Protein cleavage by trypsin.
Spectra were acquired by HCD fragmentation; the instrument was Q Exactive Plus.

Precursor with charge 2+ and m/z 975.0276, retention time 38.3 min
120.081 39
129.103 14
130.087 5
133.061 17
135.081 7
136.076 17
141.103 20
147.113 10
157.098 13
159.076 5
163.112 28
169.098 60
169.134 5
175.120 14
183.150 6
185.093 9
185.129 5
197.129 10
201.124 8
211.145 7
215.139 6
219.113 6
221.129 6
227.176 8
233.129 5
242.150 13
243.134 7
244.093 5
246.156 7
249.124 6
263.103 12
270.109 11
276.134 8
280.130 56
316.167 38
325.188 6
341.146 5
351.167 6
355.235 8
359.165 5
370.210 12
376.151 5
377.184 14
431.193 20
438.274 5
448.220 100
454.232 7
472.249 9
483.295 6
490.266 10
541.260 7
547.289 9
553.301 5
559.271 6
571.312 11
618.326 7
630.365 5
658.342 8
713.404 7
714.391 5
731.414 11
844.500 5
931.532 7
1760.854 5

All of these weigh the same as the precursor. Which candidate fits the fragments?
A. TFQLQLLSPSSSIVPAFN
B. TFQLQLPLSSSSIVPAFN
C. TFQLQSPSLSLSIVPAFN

Answer: A (TFQLQLLSPSSSIVPAFN). Matched fragment ions of the b and y series: 12 for A, 10 for B and 9 for C.

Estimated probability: 99%
Marked peaks: {"448.220": "y4", "169.098": "internal PA", "280.130": "y2", "120.081": "imm F", "316.167": "internal PAF", "141.103": "internal PA-CO", "431.193": "y4-NH3", "133.061": "y1", "377.184": "b3", "242.150": "internal QL", "157.098": "internal SP-CO", "263.103": "y2-NH3", "370.210": "internal QLQ", "571.312": "internal PSSSIV", "731.414": "b6", "490.266": "b4", "197.129": "internal VP", "185.093": "internal SP", "547.289": "y5", "355.235": "internal LQL", "201.124": "internal LS", "276.134": "internal FQ", "227.176": "internal LL", "713.404": "b6-H2O", "618.326": "b5", "931.532": "b8", "219.113": "internal AF", "483.295": "internal QLQL", "351.167": "y3", "249.124": "b2", "221.129": "a2", "844.500": "b7", "169.134": "internal VP-CO", "714.391": "b6-NH3"}